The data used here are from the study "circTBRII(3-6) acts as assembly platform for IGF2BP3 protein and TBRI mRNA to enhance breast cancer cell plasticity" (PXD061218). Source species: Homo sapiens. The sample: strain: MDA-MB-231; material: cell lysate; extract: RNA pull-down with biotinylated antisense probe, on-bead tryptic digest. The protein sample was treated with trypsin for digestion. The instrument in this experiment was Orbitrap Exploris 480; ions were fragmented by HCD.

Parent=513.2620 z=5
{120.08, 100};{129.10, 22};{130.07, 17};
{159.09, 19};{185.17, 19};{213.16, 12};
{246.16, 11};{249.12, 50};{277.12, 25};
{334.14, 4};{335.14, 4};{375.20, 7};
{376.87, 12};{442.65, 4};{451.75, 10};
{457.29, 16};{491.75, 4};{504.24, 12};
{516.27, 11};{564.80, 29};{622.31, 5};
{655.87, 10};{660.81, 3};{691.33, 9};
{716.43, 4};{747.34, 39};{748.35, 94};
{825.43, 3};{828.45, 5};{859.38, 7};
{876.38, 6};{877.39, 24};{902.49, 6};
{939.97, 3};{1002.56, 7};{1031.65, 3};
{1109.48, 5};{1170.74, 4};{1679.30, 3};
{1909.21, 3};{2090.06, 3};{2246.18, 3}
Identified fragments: 457.29 -> y4, 716.43 -> y6 +MK, 902.49 -> y8 +GE, 451.75 -> y8++, 516.27 -> y9++ +E, 564.80 -> y10++ +P, 376.87 -> y10+++, 622.31 -> y11++ +D, 213.16 -> b2 +VL, 1002.56 -> b8, 129.10 -> y1-H2O, 828.45 -> y7-NH3, 185.17 -> a2, 159.09 -> imm. W
Peptide call: VLIDIREYWMDPEGEMKPGRK - 90%
Formula: C114H180N30O33S2; Monoisotopic mass: 2561.2771 Da; Error: -1.3 ppm; Intensity explained: 28%; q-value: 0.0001; Observed mass: 2561.274 Da